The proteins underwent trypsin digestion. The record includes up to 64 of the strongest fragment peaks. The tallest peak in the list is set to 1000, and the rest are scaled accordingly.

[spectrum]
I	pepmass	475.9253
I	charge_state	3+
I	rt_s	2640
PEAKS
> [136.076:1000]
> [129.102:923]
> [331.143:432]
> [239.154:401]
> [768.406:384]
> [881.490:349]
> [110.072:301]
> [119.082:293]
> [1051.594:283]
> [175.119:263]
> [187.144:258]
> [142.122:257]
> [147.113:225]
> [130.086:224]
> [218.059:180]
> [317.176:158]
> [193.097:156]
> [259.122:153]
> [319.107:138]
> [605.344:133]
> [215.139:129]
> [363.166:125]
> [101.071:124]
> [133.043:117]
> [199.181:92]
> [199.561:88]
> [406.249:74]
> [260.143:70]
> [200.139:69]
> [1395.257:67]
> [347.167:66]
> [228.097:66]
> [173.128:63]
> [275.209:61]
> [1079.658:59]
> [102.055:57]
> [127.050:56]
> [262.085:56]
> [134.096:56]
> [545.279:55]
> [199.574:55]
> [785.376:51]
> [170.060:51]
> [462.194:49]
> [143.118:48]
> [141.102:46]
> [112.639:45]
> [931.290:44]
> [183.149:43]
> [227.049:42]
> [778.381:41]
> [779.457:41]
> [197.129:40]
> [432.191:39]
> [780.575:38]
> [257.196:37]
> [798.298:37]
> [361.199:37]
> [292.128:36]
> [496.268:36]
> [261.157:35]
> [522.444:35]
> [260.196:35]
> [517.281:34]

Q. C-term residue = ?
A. That is lysine (K).

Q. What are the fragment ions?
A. y1 +K at 147.113, y2 +K at 275.209, y3 +M at 406.249, y5 +QA at 605.344, y6 +Y at 768.406, y7 +L at 881.490, y9 +GL at 1051.594, b2 +IT at 215.139, b4 +C(+57.02)G at 432.191, b5 +L at 545.279, y1-H2O at 129.102, y1-NH3 at 130.086, y2-H2O at 257.196, b2-H2O at 197.129, a2 at 187.144, a5 at 517.281, internal TC(+57.02)G at 319.107, internal C(+57.02)GL at 331.143, internal YQA at 363.166, imm Q at 101.071, imm C(cam) at 133.043, imm Y at 136.076

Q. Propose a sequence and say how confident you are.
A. ITC(+57.02)GLLYQAMKK
Confidence in the match: high, 98%

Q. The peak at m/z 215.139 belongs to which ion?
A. For m/z 215.139, the assignment is b2: the first 2 residues (IT), charge 1+.

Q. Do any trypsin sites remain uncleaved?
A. n = 1; after K11.